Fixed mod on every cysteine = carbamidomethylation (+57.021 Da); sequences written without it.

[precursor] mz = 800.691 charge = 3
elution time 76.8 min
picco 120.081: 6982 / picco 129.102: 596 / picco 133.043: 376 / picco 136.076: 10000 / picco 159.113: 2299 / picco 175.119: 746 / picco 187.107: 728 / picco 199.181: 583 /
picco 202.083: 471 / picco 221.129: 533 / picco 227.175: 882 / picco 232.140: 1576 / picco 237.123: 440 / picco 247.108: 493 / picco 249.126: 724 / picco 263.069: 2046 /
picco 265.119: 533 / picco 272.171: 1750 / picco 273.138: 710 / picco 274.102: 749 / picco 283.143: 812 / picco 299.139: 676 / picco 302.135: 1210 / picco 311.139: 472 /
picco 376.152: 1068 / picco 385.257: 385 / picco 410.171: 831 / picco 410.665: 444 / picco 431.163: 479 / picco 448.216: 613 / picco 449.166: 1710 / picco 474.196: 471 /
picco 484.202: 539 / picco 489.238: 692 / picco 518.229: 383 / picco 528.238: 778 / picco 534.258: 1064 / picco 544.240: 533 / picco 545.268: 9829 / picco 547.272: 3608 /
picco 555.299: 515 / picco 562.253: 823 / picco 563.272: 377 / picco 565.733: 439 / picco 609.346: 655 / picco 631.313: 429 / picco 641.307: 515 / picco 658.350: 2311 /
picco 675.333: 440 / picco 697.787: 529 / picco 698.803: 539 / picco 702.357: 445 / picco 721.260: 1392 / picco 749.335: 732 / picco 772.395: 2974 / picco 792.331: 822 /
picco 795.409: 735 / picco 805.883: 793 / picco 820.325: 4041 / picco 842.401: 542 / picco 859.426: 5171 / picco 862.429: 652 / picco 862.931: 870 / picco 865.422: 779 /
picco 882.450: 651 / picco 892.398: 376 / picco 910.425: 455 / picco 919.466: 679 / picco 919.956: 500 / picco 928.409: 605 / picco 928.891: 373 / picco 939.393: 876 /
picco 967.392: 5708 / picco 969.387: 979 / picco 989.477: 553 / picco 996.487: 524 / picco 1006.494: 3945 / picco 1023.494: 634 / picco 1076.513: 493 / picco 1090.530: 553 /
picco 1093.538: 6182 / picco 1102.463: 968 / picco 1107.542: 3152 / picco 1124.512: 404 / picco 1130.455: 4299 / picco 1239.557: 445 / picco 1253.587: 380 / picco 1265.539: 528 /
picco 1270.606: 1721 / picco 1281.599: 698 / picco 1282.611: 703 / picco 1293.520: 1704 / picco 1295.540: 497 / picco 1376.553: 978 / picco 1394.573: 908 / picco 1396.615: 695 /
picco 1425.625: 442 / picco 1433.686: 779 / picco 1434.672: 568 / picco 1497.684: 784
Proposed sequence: SRDDSCVFYYTFSNLPSEGR - confident
Theoretical neutral mass: 2399.0488 Da | Share of listed intensity explained: 62% | Neutral mass: 2399.051 Da
Marked peaks:
imm(F)	120.081
imm(C(cam))	133.043
imm(Y)	136.076
y1	175.119
SN internal	202.083
TF-CO internal	221.129
y2	232.140
YT-CO internal	237.123
YT-H2O internal	247.108
TF internal	249.126
YT internal	265.119
y5 2+	273.138
SEG internal	274.102
FY-CO internal	283.143
FY internal	311.139
b7 2+	410.665
y4	448.216
b4	474.196
b8 2+	484.202
y5-NH3	528.238
y5	545.268
b9 2+	565.733
y6	658.350
b11 2+	697.787
b6	721.260
y7	772.395
a7	792.331
b7	820.325
y8-NH3	842.401
y8	859.426
b15 2+	928.409
a8	939.393
b8	967.392
y9-NH3	989.477
y9	1006.494
a9	1102.463
y10	1107.542
b9	1130.455
y11-NH3	1253.587
y11	1270.606
b10	1293.520
b11-H2O	1376.553
b11	1394.573
Probably mixed in: SVDM(ox)IILLTDGMPNSGESHLPR, 3+, precursor 800.06. Ions: b2 187.107, y2 272.171, b3 302.135, y3 385.257, b5 562.253, y5 609.346, y7 795.409, y9 996.487, y10 1093.538, y12 1281.599, y14 1497.684

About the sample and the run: Taxon: Dicentrarchus labrax. Experimental condition: material: blood serum. Digestion of the proteins employed trypsin. Acquisition instrument: Orbitrap Exploris 480.